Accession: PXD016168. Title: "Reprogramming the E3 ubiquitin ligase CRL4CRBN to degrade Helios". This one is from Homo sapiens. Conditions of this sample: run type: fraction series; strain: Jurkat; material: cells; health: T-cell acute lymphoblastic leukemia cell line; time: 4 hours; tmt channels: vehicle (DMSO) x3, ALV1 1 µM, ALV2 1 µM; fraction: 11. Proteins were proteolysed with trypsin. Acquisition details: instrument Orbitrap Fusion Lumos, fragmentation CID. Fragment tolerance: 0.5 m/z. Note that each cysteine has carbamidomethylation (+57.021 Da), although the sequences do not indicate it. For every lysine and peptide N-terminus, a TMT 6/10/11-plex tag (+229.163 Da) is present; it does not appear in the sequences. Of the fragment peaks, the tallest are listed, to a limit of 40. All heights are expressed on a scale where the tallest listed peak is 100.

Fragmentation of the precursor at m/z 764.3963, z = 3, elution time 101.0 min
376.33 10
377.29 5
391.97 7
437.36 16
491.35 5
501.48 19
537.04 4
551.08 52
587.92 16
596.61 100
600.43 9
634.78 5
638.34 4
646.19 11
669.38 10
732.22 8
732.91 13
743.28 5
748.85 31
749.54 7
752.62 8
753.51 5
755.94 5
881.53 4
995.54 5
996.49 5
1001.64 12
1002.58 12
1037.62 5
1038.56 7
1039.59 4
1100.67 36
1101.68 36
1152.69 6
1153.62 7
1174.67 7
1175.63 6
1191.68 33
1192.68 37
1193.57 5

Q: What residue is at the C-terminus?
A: K, that is, lysine.

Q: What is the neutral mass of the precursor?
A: 2290.167 Da, obtained as 3 × (m/z − 1.00728).

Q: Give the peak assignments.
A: [(596.61, "y(8)²⁺"), (551.08, "b(7)²⁺"), (1100.67, "b(7)"), (1191.68, "y(8)"), (501.48, "b(6)²⁺"), (437.36, "b(5)²⁺"), (1001.64, "b(6)"), (646.19, "y(9)²⁺"), (376.33, "y(1)"), (600.43, "b(3)"), (1174.67, "y(8)-NH3"), (1175.63, "y(8)-NH3 M+1"), (995.54, "y(6)"), (881.53, "y(5)"), (638.34, "y(3)")]

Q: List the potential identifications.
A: EQICLQVPVNENDM(ox)K
Confidence: very strong, 99%

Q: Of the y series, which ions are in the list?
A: y1, y3, y5, y6, y8 and y9.